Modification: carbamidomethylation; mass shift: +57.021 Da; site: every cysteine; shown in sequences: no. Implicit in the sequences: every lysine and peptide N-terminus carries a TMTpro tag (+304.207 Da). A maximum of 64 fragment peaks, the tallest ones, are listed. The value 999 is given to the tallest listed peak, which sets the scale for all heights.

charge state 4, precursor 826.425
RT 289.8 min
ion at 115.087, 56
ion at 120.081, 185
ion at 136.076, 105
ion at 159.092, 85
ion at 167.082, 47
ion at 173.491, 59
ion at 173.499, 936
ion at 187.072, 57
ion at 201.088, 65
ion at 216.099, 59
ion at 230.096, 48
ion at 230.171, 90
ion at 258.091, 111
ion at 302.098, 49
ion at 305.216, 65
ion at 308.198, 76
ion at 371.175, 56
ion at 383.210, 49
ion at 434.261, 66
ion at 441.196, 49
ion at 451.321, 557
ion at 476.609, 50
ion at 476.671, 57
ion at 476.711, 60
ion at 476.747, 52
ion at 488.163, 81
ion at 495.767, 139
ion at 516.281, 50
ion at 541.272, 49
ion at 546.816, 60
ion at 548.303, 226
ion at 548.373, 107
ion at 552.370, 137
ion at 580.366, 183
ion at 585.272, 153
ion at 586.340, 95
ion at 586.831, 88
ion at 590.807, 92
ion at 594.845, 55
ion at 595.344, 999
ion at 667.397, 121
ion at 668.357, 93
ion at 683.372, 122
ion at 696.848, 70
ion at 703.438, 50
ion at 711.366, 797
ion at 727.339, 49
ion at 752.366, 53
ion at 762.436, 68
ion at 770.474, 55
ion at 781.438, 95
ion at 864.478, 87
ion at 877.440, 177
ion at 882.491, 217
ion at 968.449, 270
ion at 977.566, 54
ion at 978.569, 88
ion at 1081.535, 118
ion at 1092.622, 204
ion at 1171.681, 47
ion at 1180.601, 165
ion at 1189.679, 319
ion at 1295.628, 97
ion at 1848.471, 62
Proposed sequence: ENYPCLVDAEGDVISFPPITNSEK [99%]
Modified residues: only the fixed ones; Calculated mass: 3301.6674 Da; Explained intensity: 66%; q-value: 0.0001; Protein: Leucine-rich repeat-containing protein 47 (Lrrc47, Q505F5); Position in protein: 445-468; Species: Mus musculus
Peak identities:
ion at 115.087, 56 ?
ion at 120.081, 185 imm(F)
ion at 136.076, 105 imm(Y)
ion at 159.092, 85 ?
ion at 167.082, 47 ?
ion at 173.491, 59 ?
ion at 173.499, 936 ?
ion at 187.072, 57 internal DA
ion at 201.088, 65 internal AE
ion at 216.099, 59 internal TN
ion at 230.096, 48 internal PC-CO
ion at 230.171, 90 ?
ion at 258.091, 111 internal PC
ion at 302.098, 49 internal EGD
ion at 305.216, 65 whole tag
ion at 308.198, 76 internal PPI
ion at 371.175, 56 internal PCL
ion at 383.210, 49 ?
ion at 434.261, 66 b1
ion at 441.196, 49 ?
ion at 451.321, 557 y1
ion at 476.609, 50 ?
ion at 476.671, 57 ?
ion at 476.711, 60 ?
ion at 476.747, 52 ?
ion at 488.163, 81 ?
ion at 495.767, 139 ?
ion at 516.281, 50 ?
ion at 541.272, 49 ?
ion at 546.816, 60 y7^2
ion at 548.303, 226 b2
ion at 548.373, 107 ?
ion at 552.370, 137 ?
ion at 580.366, 183 y2
ion at 585.272, 153 internal PCLVD
ion at 586.340, 95 y8-H2O^2
ion at 586.831, 88 y8-NH3^2
ion at 590.807, 92 ?
ion at 594.845, 55 ?
ion at 595.344, 999 y8^2
ion at 667.397, 121 y3
ion at 668.357, 93 ?
ion at 683.372, 122 a3
ion at 696.848, 70 ?
ion at 703.438, 50 ?
ion at 711.366, 797 b3
ion at 727.339, 49 ?
ion at 752.366, 53 ?
ion at 762.436, 68 ?
ion at 770.474, 55 ?
ion at 781.438, 95 y4
ion at 864.478, 87 y5-H2O
ion at 877.440, 177 ?
ion at 882.491, 217 y5
ion at 968.449, 270 b5
ion at 977.566, 54 y6-H2O
ion at 978.569, 88 ?
ion at 1081.535, 118 b6
ion at 1092.622, 204 y7
ion at 1171.681, 47 ?
ion at 1180.601, 165 b7
ion at 1189.679, 319 y8
ion at 1295.628, 97 b8
ion at 1848.471, 62 ?

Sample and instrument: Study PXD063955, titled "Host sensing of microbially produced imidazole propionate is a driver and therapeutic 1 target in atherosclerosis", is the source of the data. Sampled organism(s): Mus musculus. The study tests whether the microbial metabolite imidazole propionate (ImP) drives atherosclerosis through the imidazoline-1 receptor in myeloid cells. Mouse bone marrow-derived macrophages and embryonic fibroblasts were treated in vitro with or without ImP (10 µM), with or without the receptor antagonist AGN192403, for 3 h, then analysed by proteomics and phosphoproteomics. The digest was prepared with trypsin. Instrument: Orbitrap Fusion, HCD.